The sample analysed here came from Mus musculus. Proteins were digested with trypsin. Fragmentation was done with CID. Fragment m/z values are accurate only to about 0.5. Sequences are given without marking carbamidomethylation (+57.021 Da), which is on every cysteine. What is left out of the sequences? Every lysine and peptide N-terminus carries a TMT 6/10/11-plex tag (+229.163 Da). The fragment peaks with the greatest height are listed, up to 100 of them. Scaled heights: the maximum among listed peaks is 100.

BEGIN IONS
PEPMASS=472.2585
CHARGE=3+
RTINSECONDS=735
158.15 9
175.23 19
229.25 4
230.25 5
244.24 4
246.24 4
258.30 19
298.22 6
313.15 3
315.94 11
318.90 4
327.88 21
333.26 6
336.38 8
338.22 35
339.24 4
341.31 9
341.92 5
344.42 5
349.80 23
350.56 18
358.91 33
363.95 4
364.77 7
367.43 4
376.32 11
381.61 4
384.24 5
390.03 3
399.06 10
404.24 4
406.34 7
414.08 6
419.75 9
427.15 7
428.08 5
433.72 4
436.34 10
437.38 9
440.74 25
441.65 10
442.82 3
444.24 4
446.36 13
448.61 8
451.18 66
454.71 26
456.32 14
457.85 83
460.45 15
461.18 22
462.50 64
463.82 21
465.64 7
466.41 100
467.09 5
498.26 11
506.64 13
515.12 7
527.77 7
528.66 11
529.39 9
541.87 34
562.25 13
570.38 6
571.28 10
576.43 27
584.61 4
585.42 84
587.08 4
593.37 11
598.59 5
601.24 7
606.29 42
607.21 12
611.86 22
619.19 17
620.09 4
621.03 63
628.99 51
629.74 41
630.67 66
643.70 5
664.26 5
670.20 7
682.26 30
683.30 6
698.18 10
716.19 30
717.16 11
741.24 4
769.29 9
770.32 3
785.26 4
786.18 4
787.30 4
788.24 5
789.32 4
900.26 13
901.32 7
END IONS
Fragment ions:
b2++	258.30
y8++	358.91
y4+	404.24
b6++	427.15
y10++	451.18
y5+	461.18
prec-H2O+++	466.41
b8++	506.64
b2+	515.12
y11++	528.66
b9++	541.87
y6+	562.25
b10-H2O++	576.43
b10++	585.42
b11-H2O++	611.86
y7+	619.19
y7+ isotope	620.09
b11++	621.03
b4-NH3+	682.26
b4-NH3+ isotope	683.30
y8+	716.19
y8+ isotope	717.16
y10+	900.26
y10+ isotope	901.32
ID: ERPSPGTGASAR (0.99)
PTMs: only the fixed ones; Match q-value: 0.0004; Source protein: OTU domain-containing protein 7A (Otud7a, Q8R554); Precursor neutral mass: 1413.754 Da; Residues whose order the peaks leave open: P3-S4